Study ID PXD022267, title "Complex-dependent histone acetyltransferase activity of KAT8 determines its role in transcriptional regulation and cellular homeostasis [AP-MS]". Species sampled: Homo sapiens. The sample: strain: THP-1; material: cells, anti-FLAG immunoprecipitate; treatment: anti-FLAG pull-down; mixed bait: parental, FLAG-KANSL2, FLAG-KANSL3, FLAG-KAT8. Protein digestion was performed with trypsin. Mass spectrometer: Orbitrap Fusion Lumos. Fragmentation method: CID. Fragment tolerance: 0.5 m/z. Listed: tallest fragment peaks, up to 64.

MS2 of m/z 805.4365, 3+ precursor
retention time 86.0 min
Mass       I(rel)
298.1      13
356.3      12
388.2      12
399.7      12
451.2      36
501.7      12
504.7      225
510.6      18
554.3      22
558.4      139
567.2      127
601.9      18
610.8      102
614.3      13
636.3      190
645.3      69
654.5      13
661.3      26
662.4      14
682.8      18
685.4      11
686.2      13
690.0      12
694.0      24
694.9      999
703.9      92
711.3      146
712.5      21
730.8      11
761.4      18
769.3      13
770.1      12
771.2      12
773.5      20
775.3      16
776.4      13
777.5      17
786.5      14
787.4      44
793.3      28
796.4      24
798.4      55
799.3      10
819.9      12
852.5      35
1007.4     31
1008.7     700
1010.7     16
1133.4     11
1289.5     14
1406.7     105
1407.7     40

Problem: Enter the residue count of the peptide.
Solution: 17 residues.

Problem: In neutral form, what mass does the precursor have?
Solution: Using (m/z − 1.00728) × 3, the mass is 2413.288 Da.

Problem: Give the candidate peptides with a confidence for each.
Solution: [+304.2071]-APSEEDSLSSVPISPYK[+304.2071] (0.99)

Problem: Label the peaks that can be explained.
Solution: y1 = 451.2 | y6(2+) = 504.7 | y7(2+) = 554.3 | b8-H2O(2+) = 558.4 | b8(2+) = 567.2 | b9(2+) = 610.8 | b10-H2O(2+) = 645.3 | a4 = 661.3 | b11-H2O(2+) = 694.9 | b11(2+) = 703.9 | y3 = 711.3 | y3 iso1 = 712.5 | y4 = 798.4 | y4 iso1 = 799.3 | b14(2+) = 852.5 | y6 = 1008.7 | b11 = 1406.7 | b11 iso1 = 1407.7

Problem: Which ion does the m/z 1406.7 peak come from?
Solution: The peak at m/z 1406.7 belongs to b11, i.e. the first 11 residues (APSEEDSLSSV), charge 1+.

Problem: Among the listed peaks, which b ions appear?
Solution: b8, b9, b11 and b14.